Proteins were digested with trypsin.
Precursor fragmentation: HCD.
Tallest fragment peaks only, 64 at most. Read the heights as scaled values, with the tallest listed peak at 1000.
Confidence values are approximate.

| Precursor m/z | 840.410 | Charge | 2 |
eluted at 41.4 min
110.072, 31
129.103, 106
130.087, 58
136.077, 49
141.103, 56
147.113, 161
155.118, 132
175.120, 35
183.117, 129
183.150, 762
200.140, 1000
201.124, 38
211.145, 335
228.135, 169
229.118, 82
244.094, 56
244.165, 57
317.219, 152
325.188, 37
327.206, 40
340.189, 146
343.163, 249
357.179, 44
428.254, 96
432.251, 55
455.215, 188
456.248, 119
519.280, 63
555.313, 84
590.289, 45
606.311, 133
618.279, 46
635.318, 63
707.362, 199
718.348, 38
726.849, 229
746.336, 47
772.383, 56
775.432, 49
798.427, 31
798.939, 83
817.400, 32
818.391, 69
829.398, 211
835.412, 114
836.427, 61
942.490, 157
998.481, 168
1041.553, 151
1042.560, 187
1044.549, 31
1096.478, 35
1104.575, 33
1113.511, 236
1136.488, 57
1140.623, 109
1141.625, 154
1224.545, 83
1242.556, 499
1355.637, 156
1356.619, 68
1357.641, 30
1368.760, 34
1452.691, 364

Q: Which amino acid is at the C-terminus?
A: K (lysine).

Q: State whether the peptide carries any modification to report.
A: No, there is none to report.

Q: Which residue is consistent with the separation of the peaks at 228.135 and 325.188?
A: Difference 97.053, in line with proline (P) (residue mass 97.053).

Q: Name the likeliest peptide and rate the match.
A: NIPIEDYQTSSDGLK, probability 99%

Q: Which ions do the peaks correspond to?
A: 129.103 -> y1-H2O+, 130.087 -> y1-NH3+, 136.077 -> immonium Y, 147.113 -> y1+, 183.150 -> internal-IP-CO, 200.140 -> a2+, 211.145 -> internal-IP, 228.135 -> b2+, 317.219 -> y3+, 325.188 -> b3+, 340.189 -> internal-PIE, 432.251 -> y4+, 455.215 -> internal-PIED, 519.280 -> y5+, 606.311 -> y6+, 618.279 -> internal-PIEDY, 707.362 -> y7+, 726.849 -> y13++, 746.336 -> internal-PIEDYQ, 817.400 -> y8-H2O+, 818.391 -> y8-NH3+, 835.412 -> y8+, 998.481 -> y9+, 1096.478 -> y10-NH3+, 1113.511 -> y10+, 1224.545 -> y11-H2O+, 1242.556 -> y11+, 1355.637 -> y12+, 1452.691 -> y13+

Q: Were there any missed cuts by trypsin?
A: Count: 0.

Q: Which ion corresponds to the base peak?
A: The ion observed at m/z 200.140 is a2+. It represents the first 2 residues (NI), charge 1+, minus CO.

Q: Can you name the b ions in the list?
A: b2 and b3.